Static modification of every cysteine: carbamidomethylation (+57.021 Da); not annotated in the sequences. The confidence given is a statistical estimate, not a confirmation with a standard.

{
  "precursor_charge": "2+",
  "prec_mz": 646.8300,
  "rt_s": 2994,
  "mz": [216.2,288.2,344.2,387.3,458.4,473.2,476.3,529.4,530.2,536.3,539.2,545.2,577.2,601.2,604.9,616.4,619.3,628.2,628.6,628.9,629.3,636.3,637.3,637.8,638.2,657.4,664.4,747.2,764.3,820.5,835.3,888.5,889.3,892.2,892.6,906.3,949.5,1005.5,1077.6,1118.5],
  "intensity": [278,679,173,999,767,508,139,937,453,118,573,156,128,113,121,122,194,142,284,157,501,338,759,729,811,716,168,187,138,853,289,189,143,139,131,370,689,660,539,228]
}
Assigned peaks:
216.2 → b2
288.2 → y2
344.2 → b3
387.3 → y3
458.4 → y4
473.2 → b4
529.4 → y5
539.2 → y9^2+
619.3 → b5-NH3
636.3 → b5
638.2 → precursor-H2O^2+
657.4 → y6
764.3 → b6
820.5 → y7
835.3 → b7
888.5 → b8-H2O
906.3 → b8
949.5 → y8
1005.5 → b9
1077.6 → y9
1118.5 → b10
Sequences that fit: {"TNQEYQAAVLR": "almost certain"}
Mods: none
Mass error: -5.1 ppm
Share of listed intensity explained: 70%
Bond coverage: 9 of 10
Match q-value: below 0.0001
Protein's organism: Prymnesium parvum
Order not fixed by the main ion series: T1-N2

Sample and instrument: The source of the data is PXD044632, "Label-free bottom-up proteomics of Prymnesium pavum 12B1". The origin of the sample is Prymnesium parvum. Recorded for this sample: strain: 12B1; material: lyophilized cell pellet; extract: tryptic peptides (urea/SDS lysate). For digestion, trypsin was used. Instrument: Orbitrap Fusion (fragmentation by CID). Fragment masses are of low resolution, good to about 0.5 m/z.